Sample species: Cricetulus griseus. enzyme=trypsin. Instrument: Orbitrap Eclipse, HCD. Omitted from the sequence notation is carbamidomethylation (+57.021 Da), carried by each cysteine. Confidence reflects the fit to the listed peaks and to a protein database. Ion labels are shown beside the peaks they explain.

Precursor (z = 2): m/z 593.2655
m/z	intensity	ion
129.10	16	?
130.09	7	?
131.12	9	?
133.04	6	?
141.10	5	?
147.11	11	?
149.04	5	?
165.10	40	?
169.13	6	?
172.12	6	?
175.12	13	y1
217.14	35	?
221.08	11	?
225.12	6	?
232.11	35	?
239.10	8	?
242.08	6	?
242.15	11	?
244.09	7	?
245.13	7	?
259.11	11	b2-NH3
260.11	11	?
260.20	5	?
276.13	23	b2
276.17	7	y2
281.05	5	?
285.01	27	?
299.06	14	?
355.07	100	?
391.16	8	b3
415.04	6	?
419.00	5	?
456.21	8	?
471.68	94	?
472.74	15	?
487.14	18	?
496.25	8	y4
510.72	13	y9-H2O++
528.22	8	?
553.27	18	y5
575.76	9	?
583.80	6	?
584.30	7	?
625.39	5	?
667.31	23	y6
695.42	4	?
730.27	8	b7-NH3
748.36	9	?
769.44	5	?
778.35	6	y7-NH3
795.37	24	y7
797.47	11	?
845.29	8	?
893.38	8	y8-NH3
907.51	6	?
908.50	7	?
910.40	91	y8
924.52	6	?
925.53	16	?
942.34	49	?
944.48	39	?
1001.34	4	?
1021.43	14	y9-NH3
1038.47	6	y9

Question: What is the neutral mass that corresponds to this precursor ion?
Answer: Multiplying (m/z − 1.00728) by 2 gives a neutral mass of 1184.516 Da.

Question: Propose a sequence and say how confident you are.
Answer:
1. FQDQNGGYTR [almost certain, 99%]

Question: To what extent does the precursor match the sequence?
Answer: We calculate m/z 593.2678, so the error is -3.9 ppm.